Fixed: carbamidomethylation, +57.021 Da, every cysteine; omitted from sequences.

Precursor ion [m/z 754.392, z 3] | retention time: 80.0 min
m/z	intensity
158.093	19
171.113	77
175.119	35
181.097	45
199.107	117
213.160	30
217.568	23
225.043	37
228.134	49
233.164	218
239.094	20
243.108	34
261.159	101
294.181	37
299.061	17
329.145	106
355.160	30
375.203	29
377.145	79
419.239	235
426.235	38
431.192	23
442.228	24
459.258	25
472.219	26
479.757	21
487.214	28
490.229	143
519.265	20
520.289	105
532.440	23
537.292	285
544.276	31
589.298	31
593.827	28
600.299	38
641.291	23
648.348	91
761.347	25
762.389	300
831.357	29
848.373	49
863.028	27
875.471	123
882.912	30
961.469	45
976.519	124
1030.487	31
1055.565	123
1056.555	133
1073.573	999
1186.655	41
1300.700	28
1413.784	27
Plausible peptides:
#1 LFNDVGDSLNLPTLNQTPFR (near certain)
Calculated monoisotopic mass: 2260.1488 Da
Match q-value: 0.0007
Neutral mass: 2260.154 Da
Residues the ladder does not order: L1-F2, G6-D7, P18-F19
Peak identities: 158.093 y1-17, 171.113 internal PT-28, 175.119 y1, 181.097 internal PT-18, 199.107 internal PT, 228.134 internal LN, 233.164 a2, 243.108 internal NQ, 261.159 b2, 329.145 internal NDV, 375.203 b3, 377.145 internal FND, 419.239 y3, 426.235 internal NLPT, 472.219 b4-18, 479.757 y8-18^2+, 490.229 b4, 520.289 y4, 537.292 y9^2+, 589.298 b5, 593.827 y10^2+, 648.348 y5, 761.347 b7, 762.389 y6, 831.357 b8-17, 848.373 b8, 875.471 y7, 961.469 b9, 976.519 y8, 1055.565 y9-18, 1056.555 y9-17, 1073.573 y9, 1186.655 y10, 1300.700 y11, 1413.784 y12

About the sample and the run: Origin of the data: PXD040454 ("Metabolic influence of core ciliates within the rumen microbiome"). The sample originates from Capra hircus. Experimental condition: material: rumen fluid. The digesting enzyme was trypsin. MS used: Q Exactive HF.